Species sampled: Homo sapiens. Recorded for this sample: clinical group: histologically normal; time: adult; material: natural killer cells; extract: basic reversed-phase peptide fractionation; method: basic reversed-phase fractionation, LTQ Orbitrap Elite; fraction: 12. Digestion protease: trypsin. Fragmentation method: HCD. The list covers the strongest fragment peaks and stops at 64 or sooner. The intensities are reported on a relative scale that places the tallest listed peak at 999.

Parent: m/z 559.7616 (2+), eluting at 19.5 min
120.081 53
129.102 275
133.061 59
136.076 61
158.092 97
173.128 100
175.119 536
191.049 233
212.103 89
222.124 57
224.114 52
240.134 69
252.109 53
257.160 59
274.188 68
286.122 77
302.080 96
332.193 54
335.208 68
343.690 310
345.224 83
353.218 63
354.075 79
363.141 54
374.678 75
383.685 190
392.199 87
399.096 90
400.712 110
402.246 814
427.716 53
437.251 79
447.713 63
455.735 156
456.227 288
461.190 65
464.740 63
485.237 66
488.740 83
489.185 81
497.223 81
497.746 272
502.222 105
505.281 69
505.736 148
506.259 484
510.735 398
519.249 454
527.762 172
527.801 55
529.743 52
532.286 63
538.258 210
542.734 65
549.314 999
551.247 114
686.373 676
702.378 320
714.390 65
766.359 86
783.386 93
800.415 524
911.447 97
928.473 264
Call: (carb)-M(ox)QNHFGAVR (confidence 0.99)
Modified residues: carbamylation on the N-terminus and oxidation on M1 | Molecular formula: C46H71N17O14S | Calculated mass: 1117.5087 Da | Bond coverage: 8 of 8 | Organism: Homo sapiens | Order not fixed by the main ion series: none
Fragment annotation:
120.081 53 F immonium
129.102 275 ?
133.061 59 ?
136.076 61 ?
158.092 97 y1-NH3
173.128 100 ?
175.119 536 y1
191.049 233 b1
212.103 89 ?
222.124 57 ?
224.114 52 internal NH-CO
240.134 69 ?
252.109 53 internal NH
257.160 59 y2-NH3
274.188 68 y2
286.122 77 ?
302.080 96 b2-NH3
332.193 54 ?
335.208 68 ?
343.690 310 y6++
345.224 83 y3
353.218 63 ?
354.075 79 ?
363.141 54 ?
374.678 75 ?
383.685 190 ?
392.199 87 y7-NH3++
399.096 90 ?
400.712 110 y7++
402.246 814 y4
427.716 53 ?
437.251 79 ?
447.713 63 ?
455.735 156 ?
456.227 288 y8-NH3++
461.190 65 ?
464.740 63 y8++
485.237 66 ?
488.740 83 ?
489.185 81 ?
497.223 81 ?
497.746 272 ?
502.222 105 ?
505.281 69 ?
505.736 148 ?
506.259 484 ?
510.735 398 ?
519.249 454 ?
527.762 172 precursor-CH4SO++
527.801 55 ?
529.743 52 ?
532.286 63 y5-NH3
538.258 210 ?
542.734 65 ?
549.314 999 y5
551.247 114 precursor-NH3++
686.373 676 y6
702.378 320 ?
714.390 65 ?
766.359 86 ?
783.386 93 y7-NH3
800.415 524 y7
911.447 97 y8-NH3
928.473 264 y8